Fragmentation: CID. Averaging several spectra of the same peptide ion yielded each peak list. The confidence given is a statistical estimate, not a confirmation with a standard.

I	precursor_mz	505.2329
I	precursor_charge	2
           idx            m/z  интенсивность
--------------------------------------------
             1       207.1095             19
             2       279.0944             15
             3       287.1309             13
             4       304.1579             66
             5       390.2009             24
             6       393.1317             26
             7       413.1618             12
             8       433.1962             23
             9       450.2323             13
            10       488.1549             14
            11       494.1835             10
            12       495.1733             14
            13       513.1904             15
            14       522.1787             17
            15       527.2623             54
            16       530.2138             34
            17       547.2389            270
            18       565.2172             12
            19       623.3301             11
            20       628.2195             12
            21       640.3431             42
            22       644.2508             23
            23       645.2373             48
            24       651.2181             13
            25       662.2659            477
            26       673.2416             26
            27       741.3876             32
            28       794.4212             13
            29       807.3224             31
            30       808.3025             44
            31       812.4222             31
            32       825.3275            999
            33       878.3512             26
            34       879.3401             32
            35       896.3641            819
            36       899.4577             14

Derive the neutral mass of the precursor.
M = (m/z − 1.00728) × 2 = 1008.451 Da.

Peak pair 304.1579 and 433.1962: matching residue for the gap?
Spacing 129.0383 -> glutamate (E), residue mass 129.0426.

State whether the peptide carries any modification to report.
No.

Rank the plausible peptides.
IAYDNEER
Estimated confidence: 99%

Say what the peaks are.
279.09 internal YD; 287.13 y2-NH3; 304.16 y2; 393.13 internal YDN; 433.20 y3; 488.15 internal DNEE; 522.18 internal YDNE; 530.21 y4-NH3; 547.24 y4; 644.25 y5-H2O; 645.24 y5-NH3; 662.27 y5; 807.32 y6-H2O; 808.30 y6-NH3; 825.33 y6; 878.35 y7-H2O; 879.34 y7-NH3; 896.36 y7

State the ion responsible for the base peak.
m/z 825.3275 corresponds to y6, i.e. the last 6 residues (YDNEER), charge 1+.

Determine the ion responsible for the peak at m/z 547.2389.
The ion at m/z 547.2389 is y4, corresponding to the last 4 residues (NEER), charge 1+.

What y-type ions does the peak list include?
y2, y3, y4, y5, y6 and y7.